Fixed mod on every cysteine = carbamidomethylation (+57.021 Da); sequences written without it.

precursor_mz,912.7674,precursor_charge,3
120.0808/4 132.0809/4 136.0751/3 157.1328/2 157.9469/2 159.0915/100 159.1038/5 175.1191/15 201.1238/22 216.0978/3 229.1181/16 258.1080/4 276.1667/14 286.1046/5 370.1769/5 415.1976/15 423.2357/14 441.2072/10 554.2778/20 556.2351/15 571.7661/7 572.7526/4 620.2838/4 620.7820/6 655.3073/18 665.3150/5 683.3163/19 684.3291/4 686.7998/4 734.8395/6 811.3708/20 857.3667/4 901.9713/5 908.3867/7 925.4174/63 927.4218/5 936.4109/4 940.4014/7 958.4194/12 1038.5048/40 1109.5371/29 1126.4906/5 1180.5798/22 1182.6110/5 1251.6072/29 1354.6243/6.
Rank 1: DIWPSQQDVSDTIAAAINQEMFTR
Certainty: 0.99
Also possible: none
Modified residues: none | Calculated mass: 2735.2861 Da | Precursor mass error: -2.1 ppm | Cleavages seen: 13 of 23 | From protein: Aconitate hydratase A (acn, O53166) | Position in protein: 630-653 | Taxon: Mycobacterium tuberculosis
Peaks accounted for:
  175.12 y1+
  276.17 y2+
  423.24 y3+
  554.28 y4+
  683.32 y5+
  811.37 y6+
  925.42 y7+
  1038.50 y8+
  1109.54 y9+
  1180.58 y10+
  1251.61 y11+
  229.12 b2+
  415.20 b3+
  665.32 y5-H2O+
  908.39 y7-NH3+
  201.12 a2+
  216.10 int(SQ)
  258.11 int(QE)
  441.21 int(PSQQ)
  556.24 int(PSQQD)
  655.31 int(PSQQDV)
  120.08 imm F
  159.09 imm W
  684.33 y5+ iso1

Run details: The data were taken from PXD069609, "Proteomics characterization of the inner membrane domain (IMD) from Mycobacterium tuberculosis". The sample comes from Mycobacterium tuberculosis TBR27. Experimental condition: material: inner membrane domain fraction; medium: Middlebrook 7H9 with OADC. Proteins were proteolysed with trypsin. The experiment used Q Exactive as its mass spectrometer.